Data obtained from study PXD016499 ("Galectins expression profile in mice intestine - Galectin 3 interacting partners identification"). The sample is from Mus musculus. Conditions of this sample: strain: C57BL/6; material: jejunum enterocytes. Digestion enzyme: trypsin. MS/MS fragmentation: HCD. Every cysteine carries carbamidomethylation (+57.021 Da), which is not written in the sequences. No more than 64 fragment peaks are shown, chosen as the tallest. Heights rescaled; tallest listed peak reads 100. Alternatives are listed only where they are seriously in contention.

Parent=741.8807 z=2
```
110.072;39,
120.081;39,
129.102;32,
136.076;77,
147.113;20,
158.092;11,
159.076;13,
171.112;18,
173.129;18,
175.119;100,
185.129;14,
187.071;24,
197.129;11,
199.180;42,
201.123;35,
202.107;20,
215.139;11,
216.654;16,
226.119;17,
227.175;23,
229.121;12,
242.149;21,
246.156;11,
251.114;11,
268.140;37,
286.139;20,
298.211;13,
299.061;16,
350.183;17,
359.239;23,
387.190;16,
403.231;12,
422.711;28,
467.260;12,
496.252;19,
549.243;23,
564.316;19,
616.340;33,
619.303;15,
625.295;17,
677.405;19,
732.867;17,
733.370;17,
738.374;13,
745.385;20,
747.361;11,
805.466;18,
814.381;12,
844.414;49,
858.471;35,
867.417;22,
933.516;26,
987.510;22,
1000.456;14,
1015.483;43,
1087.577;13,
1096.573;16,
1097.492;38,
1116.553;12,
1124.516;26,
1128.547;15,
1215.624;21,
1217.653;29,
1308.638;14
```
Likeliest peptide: [-17.0265]-QRVEELEQELAR
Confidence: firm
Modifications: cyclisation to pyroglutamate on the N-terminus
Molecular formula: C62H103N19O23
Protein match: Ubiquitin-like modifier-activating enzyme 5 (Uba5, Q8VE47)
Location: 10-21
Measured neutral mass: 1481.747 Da
Labelled peaks: 158.09 y1-17; 175.12 y1; 246.16 y2; 251.11 b2-17; 268.14 b2; 350.18 b3-17; 359.24 y3; 496.25 b4; 616.34 y5; 619.30 b10^2+; 625.30 b5; 732.87 precursor-18^2+; 733.37 precursor-17^2+; 738.37 b6; 745.39 y6; 858.47 y7; 867.42 b7; 987.51 y8; 1116.55 y9; 1124.52 b9; 1215.62 y10; 1308.64 b11